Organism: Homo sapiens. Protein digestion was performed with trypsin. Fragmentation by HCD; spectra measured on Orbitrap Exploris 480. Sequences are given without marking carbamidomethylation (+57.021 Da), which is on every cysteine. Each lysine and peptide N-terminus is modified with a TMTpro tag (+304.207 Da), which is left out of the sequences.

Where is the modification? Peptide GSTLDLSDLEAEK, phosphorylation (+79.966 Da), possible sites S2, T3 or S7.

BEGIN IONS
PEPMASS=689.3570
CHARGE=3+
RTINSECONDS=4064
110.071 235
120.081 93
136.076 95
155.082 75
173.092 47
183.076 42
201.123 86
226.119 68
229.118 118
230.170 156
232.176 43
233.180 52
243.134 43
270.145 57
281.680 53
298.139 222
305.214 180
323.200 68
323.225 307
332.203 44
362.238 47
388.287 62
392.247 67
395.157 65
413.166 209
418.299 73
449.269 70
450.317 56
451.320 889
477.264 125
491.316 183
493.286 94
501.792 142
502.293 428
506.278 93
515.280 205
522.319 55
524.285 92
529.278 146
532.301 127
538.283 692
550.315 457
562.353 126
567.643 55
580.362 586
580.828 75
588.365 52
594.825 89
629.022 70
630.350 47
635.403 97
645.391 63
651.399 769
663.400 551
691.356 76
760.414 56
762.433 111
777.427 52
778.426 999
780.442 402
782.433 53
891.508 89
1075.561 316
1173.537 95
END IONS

For b3 at 550.315, b4 at 663.400 and b5 at 778.426, S7 gives a match and placement on T3 gives none. What is seen for b3 at 550.315, b4 at 663.400 and b5 at 778.426 fits S7 and does not fit S2. The modification is placed on S7, which gives GSTLDLS[+79.9663]DLEAEK.

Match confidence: almost certain
Ions assigned: 451.320 is y1 | 580.362 is y2 | 651.399 is y3 | 780.442 is y4 | 362.238 is b1 | 449.269 is b2 | 550.315 is b3 | 663.400 is b4 | 778.426 is b5 | 891.508 is b6 | 1173.537 is b8 | 562.353 is y2-H2O | 281.680 is y2-H2O++ | 762.433 is y4-H2O | 532.301 is b3-H2O | 645.391 is b4-H2O | 760.414 is b5-H2O | 1075.561 is b8-H3PO4 | 522.319 is a3 | 635.403 is a4 | 201.123 is int LD-CO | 229.118 is int LD | 243.134 is int LE | 305.214 is tag ion